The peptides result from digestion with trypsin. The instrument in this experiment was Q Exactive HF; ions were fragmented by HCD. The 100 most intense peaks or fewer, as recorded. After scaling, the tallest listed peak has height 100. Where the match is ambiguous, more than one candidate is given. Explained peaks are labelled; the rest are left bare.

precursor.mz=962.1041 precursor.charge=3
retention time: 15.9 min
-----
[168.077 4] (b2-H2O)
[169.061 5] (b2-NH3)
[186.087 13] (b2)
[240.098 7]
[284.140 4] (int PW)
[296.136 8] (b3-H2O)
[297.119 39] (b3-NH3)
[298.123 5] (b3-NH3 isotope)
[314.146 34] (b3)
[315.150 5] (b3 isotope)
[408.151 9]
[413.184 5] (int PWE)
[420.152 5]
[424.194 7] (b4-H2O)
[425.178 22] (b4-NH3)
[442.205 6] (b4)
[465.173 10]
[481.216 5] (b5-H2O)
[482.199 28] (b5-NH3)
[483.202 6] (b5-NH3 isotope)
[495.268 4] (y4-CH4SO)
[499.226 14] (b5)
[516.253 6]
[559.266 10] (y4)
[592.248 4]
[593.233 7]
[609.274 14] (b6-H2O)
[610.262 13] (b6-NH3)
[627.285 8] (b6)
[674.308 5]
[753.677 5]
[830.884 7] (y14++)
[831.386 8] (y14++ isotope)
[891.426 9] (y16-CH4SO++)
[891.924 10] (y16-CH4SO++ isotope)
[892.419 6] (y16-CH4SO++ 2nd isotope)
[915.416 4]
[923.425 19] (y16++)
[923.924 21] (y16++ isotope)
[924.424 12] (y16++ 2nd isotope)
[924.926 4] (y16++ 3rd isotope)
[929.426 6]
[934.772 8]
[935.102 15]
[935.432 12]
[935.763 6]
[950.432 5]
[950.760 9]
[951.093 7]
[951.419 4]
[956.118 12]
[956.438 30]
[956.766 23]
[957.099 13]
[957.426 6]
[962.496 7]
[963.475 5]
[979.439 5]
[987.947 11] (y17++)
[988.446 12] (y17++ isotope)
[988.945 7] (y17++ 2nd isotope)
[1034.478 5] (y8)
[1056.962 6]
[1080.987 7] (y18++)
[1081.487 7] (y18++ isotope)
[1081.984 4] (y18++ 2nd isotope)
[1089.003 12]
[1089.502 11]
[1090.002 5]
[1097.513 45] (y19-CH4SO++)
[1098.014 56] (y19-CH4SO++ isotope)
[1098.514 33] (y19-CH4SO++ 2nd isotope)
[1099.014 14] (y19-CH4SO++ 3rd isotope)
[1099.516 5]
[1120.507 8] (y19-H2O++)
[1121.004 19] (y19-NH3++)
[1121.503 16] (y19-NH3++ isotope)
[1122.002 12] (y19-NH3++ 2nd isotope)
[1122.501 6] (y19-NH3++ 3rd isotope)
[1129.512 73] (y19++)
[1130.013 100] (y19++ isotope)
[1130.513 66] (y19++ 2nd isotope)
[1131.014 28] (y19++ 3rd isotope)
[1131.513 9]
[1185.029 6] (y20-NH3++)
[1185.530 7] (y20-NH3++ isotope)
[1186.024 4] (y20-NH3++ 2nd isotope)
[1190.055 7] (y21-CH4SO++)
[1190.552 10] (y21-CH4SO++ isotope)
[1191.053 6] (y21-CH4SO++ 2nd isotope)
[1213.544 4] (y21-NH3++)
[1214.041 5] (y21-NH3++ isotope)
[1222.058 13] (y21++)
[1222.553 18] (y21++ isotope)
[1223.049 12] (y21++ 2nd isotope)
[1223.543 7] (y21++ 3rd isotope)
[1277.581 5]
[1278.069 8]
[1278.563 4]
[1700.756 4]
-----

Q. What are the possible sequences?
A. QGQQGQPWEGQGQQGQQGFRDM[Oxidation]HQK [99%]

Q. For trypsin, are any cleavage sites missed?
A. The count is 1, after R20.

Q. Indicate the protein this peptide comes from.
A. 12S seed storage protein CRC (CRC, Q96318), residues 171 to 195 (not unique: other genes encoding it, 2).

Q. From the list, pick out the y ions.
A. y4, y8, y14, y16, y17, y18, y19 and y21.